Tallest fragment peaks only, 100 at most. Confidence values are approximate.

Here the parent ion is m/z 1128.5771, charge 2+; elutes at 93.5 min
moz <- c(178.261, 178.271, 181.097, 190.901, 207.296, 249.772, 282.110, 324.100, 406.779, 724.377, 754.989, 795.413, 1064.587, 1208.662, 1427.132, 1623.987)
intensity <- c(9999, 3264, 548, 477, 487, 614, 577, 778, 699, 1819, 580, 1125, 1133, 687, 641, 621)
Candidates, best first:
  YC[Carbamidomethyl]IGLNETQLGIVAPFWFK	0.60
Observed mass: 2255.140 Da
Assigned peaks:
324.100: b2
724.377: y5
795.413: y6
1064.587: y9

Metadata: The sample: organism: Papio (baboon). The digesting enzyme was trypsin. Instrument: Orbitrap Fusion Lumos, HCD.